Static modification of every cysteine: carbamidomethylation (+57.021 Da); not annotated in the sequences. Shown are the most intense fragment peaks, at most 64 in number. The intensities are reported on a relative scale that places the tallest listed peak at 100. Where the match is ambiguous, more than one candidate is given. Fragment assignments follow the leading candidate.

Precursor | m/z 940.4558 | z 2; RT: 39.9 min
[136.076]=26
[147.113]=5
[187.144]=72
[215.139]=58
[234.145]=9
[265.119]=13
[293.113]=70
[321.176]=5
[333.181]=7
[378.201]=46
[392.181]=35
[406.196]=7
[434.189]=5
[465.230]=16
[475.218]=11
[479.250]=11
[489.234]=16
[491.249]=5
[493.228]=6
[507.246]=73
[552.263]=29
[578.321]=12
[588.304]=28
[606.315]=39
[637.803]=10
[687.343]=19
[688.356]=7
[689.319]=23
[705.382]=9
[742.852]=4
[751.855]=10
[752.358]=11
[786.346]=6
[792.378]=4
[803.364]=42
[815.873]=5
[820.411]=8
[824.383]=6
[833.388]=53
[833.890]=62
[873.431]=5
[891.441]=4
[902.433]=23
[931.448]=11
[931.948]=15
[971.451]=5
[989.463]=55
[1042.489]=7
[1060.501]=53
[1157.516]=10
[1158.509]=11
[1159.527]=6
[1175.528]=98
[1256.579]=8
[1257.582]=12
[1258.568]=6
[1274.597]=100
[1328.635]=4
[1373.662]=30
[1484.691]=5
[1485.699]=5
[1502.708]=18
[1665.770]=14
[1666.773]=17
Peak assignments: 147.113 (y(1)+), 234.145 (y(2)+), 321.176 (y(3)+), 465.230 (y(5)+), 552.263 (y(6)+), 689.319 (y(7)+), 803.364 (y(8)+), 902.433 (y(9)+), 989.463 (y(10)+), 1060.501 (y(11)+), 1175.528 (y(12)+), 1274.597 (y(13)+), 637.803 (y(13)++), 1373.662 (y(14)+), 687.343 (y(14)++), 1665.770 (y(16)+), 833.388 (y(16)++), 215.139 (b(2)+), 378.201 (b(3)+), 507.246 (b(4)+), 606.315 (b(5)+), 705.382 (b(6)+), 820.411 (b(7)+), 891.441 (b(8)+), 1328.635 (b(12)+), 1502.708 (b(14)+), 751.855 (b(14)++), 786.346 (y(8)-NH3+), 971.451 (y(10)-H2O+), 1042.489 (y(11)-H2O+), 1157.516 (y(12)-H2O+), 1158.509 (y(12)-NH3+), 1256.579 (y(13)-H2O+), 1257.582 (y(13)-NH3+), 824.383 (y(16)-H2O++), 489.234 (b(4)-H2O+), 588.304 (b(5)-H2O+), 873.431 (b(8)-H2O+), 1484.691 (b(14)-H2O+), 1485.699 (b(14)-NH3+), 742.852 (b(14)-H2O++), 187.144 (a(2)+), 479.250 (a(4)+), 578.321 (a(5)+), 931.448 (parent-H2O++), 931.948 (parent-NH3++), 265.119 (int. YE-CO), 293.113 (int. YE), 392.181 (int. YEV), 406.196 (int. IYE), 491.249 (int. YEVV), 136.076 (imm. Y), 752.358 (b(14)++ 13C), 833.890 (y(16)++ 13C), 1666.773 (y(16)+ 13C)
Proposed sequence: TIYEVVDASVNHSSGSSK
Conf.: 99%
Modified residues: none | Precursor error: +0.6 ppm | Intensity explained: 96% | Cleavages seen: 16 of 17 | From protein: Protein naked cuticle homolog 2 (NKD2, Q969F2) | Location: 150-167 | Organism: Homo sapiens | Residues whose order the peaks leave open: T1-I2

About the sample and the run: This one is from Homo sapiens. Fragmentation mode: HCD.